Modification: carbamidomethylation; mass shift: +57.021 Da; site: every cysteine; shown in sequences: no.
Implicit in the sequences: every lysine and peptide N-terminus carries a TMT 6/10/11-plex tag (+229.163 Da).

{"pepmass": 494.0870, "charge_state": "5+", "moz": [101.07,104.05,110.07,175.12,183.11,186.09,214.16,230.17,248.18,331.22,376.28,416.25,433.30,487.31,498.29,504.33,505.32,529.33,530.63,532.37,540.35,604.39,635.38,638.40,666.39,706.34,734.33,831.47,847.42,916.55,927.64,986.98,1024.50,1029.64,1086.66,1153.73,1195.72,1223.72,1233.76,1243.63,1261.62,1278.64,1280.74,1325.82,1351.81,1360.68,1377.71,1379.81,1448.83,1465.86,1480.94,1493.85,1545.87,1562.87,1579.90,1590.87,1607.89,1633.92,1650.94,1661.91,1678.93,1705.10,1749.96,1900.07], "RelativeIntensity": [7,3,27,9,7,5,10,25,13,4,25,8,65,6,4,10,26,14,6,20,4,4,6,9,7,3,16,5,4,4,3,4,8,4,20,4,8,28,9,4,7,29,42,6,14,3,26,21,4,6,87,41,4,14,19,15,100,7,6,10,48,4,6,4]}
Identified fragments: 101.07 immonium Q, 110.07 immonium H, 186.09 int(NA), 230.17 cleaved tag, 331.22 a1, 376.28 y1, 433.30 y2, 487.31 int(EK), 532.37 y3, 916.55 b4, 1029.64 b5, 1086.66 b6, 1195.72 a7, 1223.72 b7, 1280.74 b8, 1351.81 a9, 1379.81 b9, 1465.86 a10, 1493.85 b10, 1579.90 a11, 1590.87 b11-NH3, 1607.89 b11, 1650.94 a12, 1661.91 b12-NH3, 1678.93 b12, 1749.96 b13
ID: EAEKLGHGVNNAAGQVGK [secure, 99%]
Modifications: only the fixed ones
Molecular formula: C98[13C]12H183N28[15N]3O32
Calculated monoisotopic mass: 2465.3959 Da
Explained intensity: 59%
Species: Homo sapiens

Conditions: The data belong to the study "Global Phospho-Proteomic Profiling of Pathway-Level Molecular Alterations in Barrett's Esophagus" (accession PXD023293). Sample from Homo sapiens. Experimental condition: material: esophageal biopsy; multiplexed: Barrett's esophagus, paired adjacent normal and non-Barrett's control biopsies. Peptides were produced with trypsin as the protease. For these measurements the instrument was Q Exactive HF-X. Where isotope peaks gave a fragment's charge, it was converted to its singly charged m/z.